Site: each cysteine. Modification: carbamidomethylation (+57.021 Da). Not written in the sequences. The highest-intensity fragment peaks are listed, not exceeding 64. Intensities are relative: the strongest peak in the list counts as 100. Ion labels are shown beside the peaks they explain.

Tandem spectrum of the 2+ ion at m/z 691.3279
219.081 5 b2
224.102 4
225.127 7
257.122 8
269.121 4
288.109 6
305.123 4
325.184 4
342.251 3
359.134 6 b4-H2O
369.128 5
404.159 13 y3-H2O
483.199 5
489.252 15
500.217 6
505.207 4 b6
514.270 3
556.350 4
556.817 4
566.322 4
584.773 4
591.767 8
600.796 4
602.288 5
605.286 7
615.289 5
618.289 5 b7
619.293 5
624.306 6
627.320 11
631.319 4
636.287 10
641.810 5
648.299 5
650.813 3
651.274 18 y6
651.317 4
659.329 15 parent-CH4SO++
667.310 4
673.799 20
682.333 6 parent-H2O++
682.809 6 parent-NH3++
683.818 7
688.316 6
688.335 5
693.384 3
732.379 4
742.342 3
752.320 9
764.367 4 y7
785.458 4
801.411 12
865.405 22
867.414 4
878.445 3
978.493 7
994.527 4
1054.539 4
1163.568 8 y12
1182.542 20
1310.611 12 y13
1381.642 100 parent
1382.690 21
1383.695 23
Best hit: AM(+15.99)SAGALISAACDK
Probability: 50%
Competing matches: none close

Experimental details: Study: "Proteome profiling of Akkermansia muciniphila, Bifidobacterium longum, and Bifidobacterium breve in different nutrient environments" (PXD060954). Sampled organism(s): Akkermansia muciniphila ATCC BAA-835. Cell pellets lysed in 8 M urea, reduced, FASP alkylation and trypsin digestion, C18 ZipTip desalting; nanoElute C18 (25 cm Aurora) separation on a timsTOF Pro in positive DDA-PASEF mode; spectral counting (NSAF) quantification. Recorded for this sample: strain: ATCC BAA-835; treatment: monoculture; medium: BHI base medium; material: cell pellet; time: 24 h. Proteins were digested with trypsin. Tandem mass spectra were obtained on timsTOF Pro.